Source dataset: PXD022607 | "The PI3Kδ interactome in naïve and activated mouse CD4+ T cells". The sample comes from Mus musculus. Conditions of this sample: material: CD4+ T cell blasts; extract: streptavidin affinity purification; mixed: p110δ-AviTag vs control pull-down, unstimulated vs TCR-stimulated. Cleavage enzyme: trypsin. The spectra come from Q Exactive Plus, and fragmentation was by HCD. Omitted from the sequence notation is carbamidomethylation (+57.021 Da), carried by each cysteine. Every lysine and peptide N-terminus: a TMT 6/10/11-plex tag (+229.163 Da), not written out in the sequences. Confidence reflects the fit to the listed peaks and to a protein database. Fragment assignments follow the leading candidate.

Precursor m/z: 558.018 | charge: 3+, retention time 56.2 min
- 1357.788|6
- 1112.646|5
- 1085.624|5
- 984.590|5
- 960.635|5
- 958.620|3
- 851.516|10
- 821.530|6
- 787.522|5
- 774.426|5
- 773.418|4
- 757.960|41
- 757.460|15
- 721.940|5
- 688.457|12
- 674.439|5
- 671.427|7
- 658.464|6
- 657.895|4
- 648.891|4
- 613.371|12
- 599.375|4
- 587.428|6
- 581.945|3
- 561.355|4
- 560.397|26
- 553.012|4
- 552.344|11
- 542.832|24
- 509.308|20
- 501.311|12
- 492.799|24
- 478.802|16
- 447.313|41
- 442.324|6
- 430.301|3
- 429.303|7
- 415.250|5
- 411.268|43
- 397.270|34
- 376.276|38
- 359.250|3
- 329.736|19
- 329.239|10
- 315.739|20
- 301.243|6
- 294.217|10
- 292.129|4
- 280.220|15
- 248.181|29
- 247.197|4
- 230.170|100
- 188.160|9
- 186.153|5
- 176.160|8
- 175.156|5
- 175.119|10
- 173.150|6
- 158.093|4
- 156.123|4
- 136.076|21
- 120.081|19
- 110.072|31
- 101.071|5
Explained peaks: y1 376.28; y2 447.31; y3 560.40; y4 688.46; y5 851.52; y7 1085.62; b1 587.43; b1^2 294.22; b2 658.46; b2^2 329.74; b3 821.53; b3^2 411.27; b4 984.59; b4^2 492.80; b5 1112.65; b6^2 613.37; b7^2 648.89; y1-NH3 359.25; y2-H2O 429.30; y4-NH3 671.43; precursor-NH3^3 552.34; imm(Q) 101.07; imm(Y) 136.08; intact tag 230.17
Suggested sequence: KAYYQLAK 99%
Elemental formula: C71[13C]12H133N14[15N]3O18
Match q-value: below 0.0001
From protein: DnaJ homolog subfamily A member 3, mitochondrial (Dnaja3, Q99M87)
Organism: Mus musculus
Observed mass: 1671.032 Da